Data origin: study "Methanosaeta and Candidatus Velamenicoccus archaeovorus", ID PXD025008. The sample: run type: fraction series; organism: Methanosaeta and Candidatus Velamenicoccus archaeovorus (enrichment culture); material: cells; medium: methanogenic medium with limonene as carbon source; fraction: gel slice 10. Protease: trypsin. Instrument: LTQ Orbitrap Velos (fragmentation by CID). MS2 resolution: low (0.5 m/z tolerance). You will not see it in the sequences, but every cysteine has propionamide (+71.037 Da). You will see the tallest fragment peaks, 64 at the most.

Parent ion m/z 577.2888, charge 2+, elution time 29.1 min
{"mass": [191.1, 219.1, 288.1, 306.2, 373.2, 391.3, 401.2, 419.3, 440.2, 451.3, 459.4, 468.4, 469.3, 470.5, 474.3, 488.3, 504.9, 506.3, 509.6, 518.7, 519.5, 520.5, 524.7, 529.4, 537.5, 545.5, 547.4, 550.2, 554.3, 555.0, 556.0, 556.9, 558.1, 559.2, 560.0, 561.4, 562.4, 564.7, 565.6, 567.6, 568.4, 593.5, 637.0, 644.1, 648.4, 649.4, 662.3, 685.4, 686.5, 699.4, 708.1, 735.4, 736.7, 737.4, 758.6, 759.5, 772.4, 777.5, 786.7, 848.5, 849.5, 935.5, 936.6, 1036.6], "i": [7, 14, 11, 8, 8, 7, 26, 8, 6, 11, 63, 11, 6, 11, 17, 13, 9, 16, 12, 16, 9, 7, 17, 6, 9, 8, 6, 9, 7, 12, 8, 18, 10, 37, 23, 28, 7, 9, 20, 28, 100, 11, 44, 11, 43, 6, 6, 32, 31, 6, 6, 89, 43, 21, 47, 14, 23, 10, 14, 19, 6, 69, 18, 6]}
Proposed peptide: AFSISSSPTEK 0.99
Mods: none
Explained intensity: 45%
Cleavages seen: 7 of 10
Neutral mass: 1152.563 Da
Order taken from the database: A1-F2, T9-K11
Ions assigned:
- a(2), 191.1
- b(2), 219.1
- b(3)-H2O, 288.1
- b(3), 306.2
- a(4), 391.3
- b(4)-H2O, 401.2
- b(4), 419.3
- y(9)++, 468.4
- y(4), 474.3
- b(5)-H2O, 488.3
- b(5), 506.3
- y(5), 561.4
- y(5) isotope, 562.4
- prec-H2O++, 568.4
- b(6), 593.5
- y(6), 648.4
- y(6) isotope, 649.4
- b(7)-H2O, 662.3
- y(7), 735.4
- b(8), 777.5
- y(8), 848.5
- y(8) isotope, 849.5
- y(9), 935.5
- y(9) isotope, 936.6